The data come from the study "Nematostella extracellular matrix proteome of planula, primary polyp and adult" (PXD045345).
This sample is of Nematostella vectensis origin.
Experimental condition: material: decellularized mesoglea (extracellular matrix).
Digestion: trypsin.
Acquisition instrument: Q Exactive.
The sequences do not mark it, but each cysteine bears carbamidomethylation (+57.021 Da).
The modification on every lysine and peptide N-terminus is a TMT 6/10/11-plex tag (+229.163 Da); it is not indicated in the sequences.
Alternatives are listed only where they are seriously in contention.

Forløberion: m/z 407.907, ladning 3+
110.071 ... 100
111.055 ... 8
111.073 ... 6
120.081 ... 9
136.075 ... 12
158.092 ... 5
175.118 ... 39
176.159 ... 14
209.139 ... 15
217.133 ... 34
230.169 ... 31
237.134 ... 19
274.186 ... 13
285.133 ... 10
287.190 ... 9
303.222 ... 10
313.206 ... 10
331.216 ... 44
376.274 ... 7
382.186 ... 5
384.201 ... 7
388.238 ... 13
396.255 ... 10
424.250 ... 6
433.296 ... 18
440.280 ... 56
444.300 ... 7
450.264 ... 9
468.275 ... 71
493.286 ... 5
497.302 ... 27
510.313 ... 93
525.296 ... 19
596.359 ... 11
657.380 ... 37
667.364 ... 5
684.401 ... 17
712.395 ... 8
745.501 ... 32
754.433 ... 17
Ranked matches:
  THPFHVVR: 99%
Chemical formula: C54[13C]4H89N16[15N]O12; Backbone bonds with an ion: 6 of 7; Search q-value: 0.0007; Source protein: 60S ribosomal protein L10 (NEMVEDRAFT_v1g178746, A7RJH6); Taxon: Nematostella vectensis; Precursor neutral mass: 1220.699 Da; Residues the ladder does not order: H5-V6
Fragment matches: 110.071 Imm-H, 111.073 Imm-H M+1, 120.081 Imm-F, 158.092 y1-NH3+, 175.118 y1+, 209.139 int(HV-CO), 230.169 whole tag, 237.134 int(HV), 274.186 y2+, 285.133 int(FH), 303.222 a1+, 331.216 b1+, 382.186 int(HPF), 384.201 int(FHV), 440.280 a2+, 450.264 b2-H2O+, 468.275 b2+, 493.286 y4-NH3+, 510.313 y4+, 657.380 y5+, 684.401 a4+, 712.395 b4+, 754.433 y6+